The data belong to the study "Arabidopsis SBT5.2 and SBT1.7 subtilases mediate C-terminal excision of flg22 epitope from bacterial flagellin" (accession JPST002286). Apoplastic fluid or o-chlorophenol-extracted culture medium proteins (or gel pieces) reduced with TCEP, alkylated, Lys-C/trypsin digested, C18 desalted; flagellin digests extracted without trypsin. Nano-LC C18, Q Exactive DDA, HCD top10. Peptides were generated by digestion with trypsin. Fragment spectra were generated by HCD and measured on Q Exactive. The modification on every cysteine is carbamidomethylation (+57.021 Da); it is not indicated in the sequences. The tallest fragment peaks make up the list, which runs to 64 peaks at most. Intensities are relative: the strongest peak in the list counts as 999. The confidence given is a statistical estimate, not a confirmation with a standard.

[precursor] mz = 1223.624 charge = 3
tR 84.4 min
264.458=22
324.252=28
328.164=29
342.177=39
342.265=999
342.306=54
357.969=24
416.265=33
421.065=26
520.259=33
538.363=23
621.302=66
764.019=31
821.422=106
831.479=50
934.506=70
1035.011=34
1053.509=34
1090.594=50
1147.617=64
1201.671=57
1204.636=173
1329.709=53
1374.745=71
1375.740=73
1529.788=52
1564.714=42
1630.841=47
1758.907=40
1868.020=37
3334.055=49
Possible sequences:
#1 INNVALGCGHDNEGLFTGAAGLLGLGGGVLSITNQMK (fairly confident, 90%)
Formula: C157H258N46O51S2
Calculated monoisotopic mass: 3667.8451 Da
Share of listed intensity explained: 33%
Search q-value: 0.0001
Measured neutral mass: 3667.850 Da
Assigned peaks:
y12 1204.636
y7 821.422
y14 iso1 1375.740
y14 1374.745
y8 934.506
y5 621.302
y11 1147.617
y10 1090.594
b15 1564.714
b3 342.177
y4 520.259
int NNV 328.164